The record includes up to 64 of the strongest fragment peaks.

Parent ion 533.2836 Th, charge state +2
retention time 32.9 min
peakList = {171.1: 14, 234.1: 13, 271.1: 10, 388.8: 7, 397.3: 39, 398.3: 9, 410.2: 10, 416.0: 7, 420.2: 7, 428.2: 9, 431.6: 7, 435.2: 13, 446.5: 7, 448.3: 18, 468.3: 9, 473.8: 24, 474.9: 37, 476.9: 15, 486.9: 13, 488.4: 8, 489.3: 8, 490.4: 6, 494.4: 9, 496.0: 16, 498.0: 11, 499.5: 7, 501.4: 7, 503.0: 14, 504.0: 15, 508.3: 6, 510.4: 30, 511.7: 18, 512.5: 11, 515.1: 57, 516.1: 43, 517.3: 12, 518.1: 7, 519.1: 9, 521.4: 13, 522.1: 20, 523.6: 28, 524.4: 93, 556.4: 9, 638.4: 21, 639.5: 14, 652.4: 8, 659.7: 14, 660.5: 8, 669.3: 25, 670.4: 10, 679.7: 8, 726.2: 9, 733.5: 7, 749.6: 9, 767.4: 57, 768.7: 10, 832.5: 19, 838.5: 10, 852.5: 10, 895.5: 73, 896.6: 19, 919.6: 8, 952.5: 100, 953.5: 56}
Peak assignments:
171.1	b2
234.1	y2
271.1	a4
397.3	y3
398.3	y3 M+1
410.2	b5-H2O
428.2	b5
448.3	y8^2+
476.9	y9^2+
510.4	y4
524.4	prec-H2O^2+
556.4	b6
638.4	y5
652.4	b7-NH3
669.3	b7
670.4	b7 M+1
767.4	y6
832.5	b8
838.5	y7
895.5	y8
896.6	y8 M+1
919.6	b9
952.5	y9
953.5	y9 M+1
Interpretation: IGGAEQIYSK
Estimated confidence: 99%
Mods: none
Bonds covered: 9 of 9
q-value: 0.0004

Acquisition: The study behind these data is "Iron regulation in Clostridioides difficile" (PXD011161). Sample source (organism): Clostridioides difficile 050-P50-2011. The sample: material: cells (cytoplasmic proteome); genotype: wild type; treatment: high iron; dose: 15 µM iron; time: exponential growth phase; medium: Clostridium difficile minimal medium (CDMM). Peptides were produced with trypsin as the protease. The mass spectrometer used was LTQ Orbitrap Elite, with CID as the fragmentation method. Low-resolution MS/MS; allow 0.5 m/z on fragment masses.